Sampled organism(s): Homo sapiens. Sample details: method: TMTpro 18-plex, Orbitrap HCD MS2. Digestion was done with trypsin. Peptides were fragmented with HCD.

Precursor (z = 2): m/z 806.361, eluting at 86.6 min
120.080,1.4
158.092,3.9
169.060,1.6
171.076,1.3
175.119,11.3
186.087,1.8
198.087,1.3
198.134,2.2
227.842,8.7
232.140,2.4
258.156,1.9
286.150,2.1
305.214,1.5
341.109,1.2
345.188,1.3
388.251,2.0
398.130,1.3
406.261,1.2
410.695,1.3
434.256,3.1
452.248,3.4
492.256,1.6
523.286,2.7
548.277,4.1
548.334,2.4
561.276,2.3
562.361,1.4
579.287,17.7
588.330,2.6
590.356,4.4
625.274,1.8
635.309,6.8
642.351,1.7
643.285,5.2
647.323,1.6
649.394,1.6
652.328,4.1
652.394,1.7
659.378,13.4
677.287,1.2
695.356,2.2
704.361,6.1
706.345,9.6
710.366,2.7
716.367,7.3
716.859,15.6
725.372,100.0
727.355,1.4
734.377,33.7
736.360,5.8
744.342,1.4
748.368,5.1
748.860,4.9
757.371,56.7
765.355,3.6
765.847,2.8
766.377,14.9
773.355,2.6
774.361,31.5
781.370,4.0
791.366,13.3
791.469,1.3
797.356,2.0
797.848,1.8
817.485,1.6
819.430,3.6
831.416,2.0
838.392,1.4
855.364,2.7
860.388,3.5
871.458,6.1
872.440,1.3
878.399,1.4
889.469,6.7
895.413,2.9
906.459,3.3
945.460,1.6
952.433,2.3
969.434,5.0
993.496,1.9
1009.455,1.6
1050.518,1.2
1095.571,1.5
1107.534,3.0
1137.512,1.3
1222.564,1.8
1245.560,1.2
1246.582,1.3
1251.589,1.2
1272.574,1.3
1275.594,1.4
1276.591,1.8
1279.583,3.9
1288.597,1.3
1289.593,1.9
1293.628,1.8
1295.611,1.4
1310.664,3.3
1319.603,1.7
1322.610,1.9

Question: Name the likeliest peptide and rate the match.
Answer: (tmtpro)-ERS(ph)PDSFSM(ox)R (almost certain)

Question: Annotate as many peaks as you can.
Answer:
175.119 → y1
643.285 → y5
855.364 → y7
434.256 → b1
590.356 → b2
969.434 → b5
158.092 → y1-NH3
258.156 → y2-CH4SO
345.188 → y3-CH4SO
492.256 → y4-CH4SO
579.287 → y5-CH4SO
625.274 → y5-H2O
791.366 → y7-CH4SO
659.378 → b3-H3PO4
871.458 → b5-H3PO4
406.261 → a1
562.361 → a2
774.361 → precursor-CH4SO(2+)
797.356 → precursor-H2O(2+)
797.848 → precursor-NH3(2+)
120.080 → imm F
305.214 → tag ion

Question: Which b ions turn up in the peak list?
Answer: b1, b2 and b5.